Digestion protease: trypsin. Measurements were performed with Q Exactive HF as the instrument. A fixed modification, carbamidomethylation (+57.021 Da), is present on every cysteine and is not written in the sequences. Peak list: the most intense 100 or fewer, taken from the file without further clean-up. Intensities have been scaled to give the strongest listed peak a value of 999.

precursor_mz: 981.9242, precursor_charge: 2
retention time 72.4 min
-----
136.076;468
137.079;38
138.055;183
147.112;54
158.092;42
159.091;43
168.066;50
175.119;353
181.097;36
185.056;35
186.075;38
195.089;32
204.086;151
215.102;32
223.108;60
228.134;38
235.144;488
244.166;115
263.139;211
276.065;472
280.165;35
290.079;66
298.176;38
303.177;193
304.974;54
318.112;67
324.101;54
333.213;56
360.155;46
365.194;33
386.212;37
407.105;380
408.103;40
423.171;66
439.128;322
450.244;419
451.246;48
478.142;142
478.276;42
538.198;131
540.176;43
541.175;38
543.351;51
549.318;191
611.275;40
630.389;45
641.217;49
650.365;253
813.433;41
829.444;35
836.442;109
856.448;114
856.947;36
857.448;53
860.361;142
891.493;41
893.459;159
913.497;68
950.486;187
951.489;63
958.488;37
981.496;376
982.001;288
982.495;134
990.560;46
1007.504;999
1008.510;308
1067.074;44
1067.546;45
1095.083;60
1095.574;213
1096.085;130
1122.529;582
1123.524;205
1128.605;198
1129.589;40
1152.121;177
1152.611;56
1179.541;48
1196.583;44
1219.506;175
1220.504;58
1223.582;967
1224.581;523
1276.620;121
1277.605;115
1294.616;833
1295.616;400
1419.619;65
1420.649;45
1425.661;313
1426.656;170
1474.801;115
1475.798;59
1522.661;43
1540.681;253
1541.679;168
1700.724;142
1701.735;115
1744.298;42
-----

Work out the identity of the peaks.
175.119 is y1, 303.177 is y2, 450.244 is y3, 549.318 is y4, 650.365 is y5, 836.442 is y6, 893.459 is y7, 950.486 is y8, 1007.504 is y9, 1122.529 is y10, 1223.582 is y11, 1294.616 is y12, 1425.661 is y13, 1540.681 is y14, 1700.724 is y15, 263.139 is b2, 423.171 is b3, 538.198 is b4, 158.092 is y1-NH3, 1276.620 is y12-H2O, 1277.605 is y12-NH3, 1522.661 is y14-H2O, 235.144 is a2, 276.065 is internal CD, 318.112 is internal DMA, 324.101 is internal YC, 407.105 is internal CDM, 439.128 is internal YCD, 478.142 is internal CDMA, 136.076 is imm. Y, 159.091 is imm. W, 137.079 is imm. Y 13C, 451.246 is y3 13C, 951.489 is y8 13C, 1008.510 is y9 13C, 1123.524 is y10 13C, 1224.581 is y11 13C, 1295.616 is y12 13C, 1426.656 is y13 13C, 1541.679 is y14 13C, 1701.735 is y15 13C

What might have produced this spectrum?
VYCDMATDGGGWTVFQR
Reliability: confident, 99%